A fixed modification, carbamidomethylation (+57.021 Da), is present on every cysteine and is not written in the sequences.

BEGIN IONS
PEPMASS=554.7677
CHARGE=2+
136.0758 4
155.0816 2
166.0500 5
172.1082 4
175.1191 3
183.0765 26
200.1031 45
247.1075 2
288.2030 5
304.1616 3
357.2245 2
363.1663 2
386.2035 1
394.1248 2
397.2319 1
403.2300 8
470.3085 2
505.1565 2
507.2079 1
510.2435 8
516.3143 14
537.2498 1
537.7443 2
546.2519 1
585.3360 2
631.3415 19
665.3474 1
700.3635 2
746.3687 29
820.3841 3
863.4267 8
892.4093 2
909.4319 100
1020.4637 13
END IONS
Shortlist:
1) AQYDDIVT(fo)R - probable, 90%
Share of listed intensity explained: 88% | Neutral mass: 1107.521 Da
Fragment ions:
imm. Y: 136.0758
a2: 172.1082
y1: 175.1191
b2-NH3: 183.0765
b2: 200.1031
y2: 304.1616
b3: 363.1663
y3-NH3: 386.2035
internal-YDD: 394.1248
y3: 403.2300
internal-YDDI: 507.2079
y8-H2O++: 510.2435
y4: 516.3143
prec-NH3++: 546.2519
y5: 631.3415
y6: 746.3687
y7-NH3: 892.4093
y7: 909.4319
y8-NH3: 1020.4637

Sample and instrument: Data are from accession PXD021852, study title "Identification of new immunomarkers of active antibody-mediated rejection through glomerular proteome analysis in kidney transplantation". In terms of species, the sample is from Homo sapiens. Sample details: material: laser-microdissected glomeruli from FFPE kidney allograft biopsy. Peptides were produced with trypsin as the protease. Run on Orbitrap Fusion Lumos.